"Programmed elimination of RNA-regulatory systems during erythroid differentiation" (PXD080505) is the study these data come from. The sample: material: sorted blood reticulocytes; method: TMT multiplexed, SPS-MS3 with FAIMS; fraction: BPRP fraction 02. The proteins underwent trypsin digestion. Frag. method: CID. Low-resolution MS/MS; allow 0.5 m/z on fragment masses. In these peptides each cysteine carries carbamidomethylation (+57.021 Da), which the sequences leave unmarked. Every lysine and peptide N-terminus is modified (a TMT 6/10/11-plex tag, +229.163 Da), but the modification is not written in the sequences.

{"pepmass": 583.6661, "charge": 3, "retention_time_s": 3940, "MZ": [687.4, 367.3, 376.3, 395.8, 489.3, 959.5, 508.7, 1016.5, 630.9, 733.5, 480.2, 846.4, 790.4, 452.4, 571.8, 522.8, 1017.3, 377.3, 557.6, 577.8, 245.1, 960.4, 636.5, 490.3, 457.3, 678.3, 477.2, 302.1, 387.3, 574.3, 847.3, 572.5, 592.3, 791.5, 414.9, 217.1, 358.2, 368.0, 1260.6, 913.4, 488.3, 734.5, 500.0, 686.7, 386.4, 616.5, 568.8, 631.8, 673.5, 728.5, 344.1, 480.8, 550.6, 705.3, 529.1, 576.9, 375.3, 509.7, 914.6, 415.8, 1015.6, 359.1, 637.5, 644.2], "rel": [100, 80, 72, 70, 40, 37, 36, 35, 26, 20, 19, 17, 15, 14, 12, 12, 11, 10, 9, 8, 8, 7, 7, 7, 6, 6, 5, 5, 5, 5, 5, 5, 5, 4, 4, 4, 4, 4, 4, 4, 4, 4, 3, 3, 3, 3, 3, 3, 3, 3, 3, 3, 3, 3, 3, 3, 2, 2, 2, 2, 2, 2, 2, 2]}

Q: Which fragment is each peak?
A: 376.3 y1 +K, 489.3 y2 +I, 245.1 y2++, 636.5 y3 +F, 733.5 y4 +P, 367.3 y4++, 790.4 y5 +G, 395.8 y5++, 452.4 y6++ +I, 846.4 b6, 959.5 b7 +I, 480.2 b7++, 1016.5 b8 +G, 508.7 b8++, 557.6 b9++ +P, 1260.6 b10 +F, 630.9 b10++, 687.4 b11++ +I, 358.2 y1-H2O, 377.3 y1 isotope, 490.3 y2 isotope, 637.5 y3 isotope, 734.5 y4 isotope, 791.5 y5 isotope, 847.3 b6 isotope, 960.4 b7 isotope, 1017.3 b8 isotope

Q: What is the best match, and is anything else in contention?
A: EGIDSDIGPFIK (prob. 99%)